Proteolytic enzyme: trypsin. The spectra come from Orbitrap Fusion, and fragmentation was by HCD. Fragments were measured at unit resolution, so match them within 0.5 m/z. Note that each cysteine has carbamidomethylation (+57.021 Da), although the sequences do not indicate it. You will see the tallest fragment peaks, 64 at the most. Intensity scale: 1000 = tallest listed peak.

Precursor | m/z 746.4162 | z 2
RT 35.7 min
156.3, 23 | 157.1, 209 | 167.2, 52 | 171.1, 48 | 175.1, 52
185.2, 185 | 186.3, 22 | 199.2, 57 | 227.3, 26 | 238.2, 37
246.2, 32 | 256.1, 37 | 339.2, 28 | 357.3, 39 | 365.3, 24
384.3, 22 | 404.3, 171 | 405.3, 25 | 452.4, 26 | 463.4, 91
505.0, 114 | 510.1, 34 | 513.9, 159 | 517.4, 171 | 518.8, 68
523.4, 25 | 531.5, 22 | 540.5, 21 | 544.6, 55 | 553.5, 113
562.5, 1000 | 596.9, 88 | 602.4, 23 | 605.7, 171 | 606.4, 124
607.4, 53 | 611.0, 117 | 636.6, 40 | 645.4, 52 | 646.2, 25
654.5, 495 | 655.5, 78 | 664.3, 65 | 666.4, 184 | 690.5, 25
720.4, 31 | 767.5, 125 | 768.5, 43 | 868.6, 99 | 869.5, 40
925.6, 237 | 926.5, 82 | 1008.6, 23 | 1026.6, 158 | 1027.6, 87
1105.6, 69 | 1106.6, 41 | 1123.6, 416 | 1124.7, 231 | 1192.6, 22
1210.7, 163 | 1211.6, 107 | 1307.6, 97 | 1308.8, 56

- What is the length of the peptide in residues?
  15 residues long.

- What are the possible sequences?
  LAPSPTGTLHIGTAR
P(correct): 99%

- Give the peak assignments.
  157.1 (y1-H2O or a2), 167.2 (b2-H2O), 175.1 (y1), 185.2 (b2), 246.2 (y2), 384.3 (y7^2+), 404.3 (y4), 405.3 (y4 isotope), 463.4 (y9^2+), 505.0 (y10-H2O^2+), 513.9 (y10^2+), 517.4 (y5), 553.5 (y11-H2O^2+), 562.5 (y11^2+), 596.9 (y12-H2O^2+), 605.7 (y12^2+), 606.4 (b7-H2O), 607.4 (b7-H2O isotope), 654.5 (y6), 655.5 (y6 isotope), 767.5 (y7), 768.5 (y7 isotope), 868.6 (y8), 869.5 (y8 isotope), 925.6 (y9), 926.5 (y9 isotope), 1008.6 (y10-H2O), 1026.6 (y10), 1027.6 (y10 isotope), 1105.6 (y11-H2O), 1123.6 (y11), 1124.7 (y11 isotope), 1210.7 (y12), 1211.6 (y12 isotope), 1307.6 (y13), 1308.8 (y13 isotope)

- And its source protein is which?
  Glutamate--tRNA ligase (gltX, A0A2P7EFM1, Synechococcus lacustris), residues 13 to 27.